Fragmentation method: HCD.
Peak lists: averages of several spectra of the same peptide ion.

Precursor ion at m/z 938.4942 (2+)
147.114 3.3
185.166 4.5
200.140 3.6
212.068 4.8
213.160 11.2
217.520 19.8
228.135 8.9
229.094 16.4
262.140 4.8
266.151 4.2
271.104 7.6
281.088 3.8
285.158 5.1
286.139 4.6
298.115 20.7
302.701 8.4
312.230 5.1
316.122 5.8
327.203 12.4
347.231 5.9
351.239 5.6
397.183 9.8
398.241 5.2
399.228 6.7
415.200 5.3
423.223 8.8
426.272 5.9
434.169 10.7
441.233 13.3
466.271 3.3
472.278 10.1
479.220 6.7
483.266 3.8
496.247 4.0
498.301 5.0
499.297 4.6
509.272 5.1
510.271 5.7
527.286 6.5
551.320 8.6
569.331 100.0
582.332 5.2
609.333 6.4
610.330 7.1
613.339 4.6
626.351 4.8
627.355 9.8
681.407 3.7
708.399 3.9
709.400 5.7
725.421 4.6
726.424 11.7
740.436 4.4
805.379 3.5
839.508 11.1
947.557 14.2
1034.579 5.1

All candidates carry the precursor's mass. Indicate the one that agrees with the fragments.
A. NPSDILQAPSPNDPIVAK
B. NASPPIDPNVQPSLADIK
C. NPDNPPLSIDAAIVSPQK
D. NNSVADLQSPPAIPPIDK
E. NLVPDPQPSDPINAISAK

D (NNSVADLQSPPAIPPIDK). Ion matches (b and y): 1 for A, 1 for B, 1 for C, 9 for D and 3 for E.

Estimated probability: 99%
Assignments: y1 at 147.11; b2-NH3 at 212.07; b2 at 229.09; y2 at 262.14; int PPA at 266.15; int VAD at 286.14; b3-H2O at 298.12; b3 at 316.12; b4-H2O at 397.18; int VADL at 399.23; b4 at 415.20; int PPID at 423.22; y4 at 472.28; y5-H2O at 551.32; y5 at 569.33; y9 at 947.56; y10 at 1034.58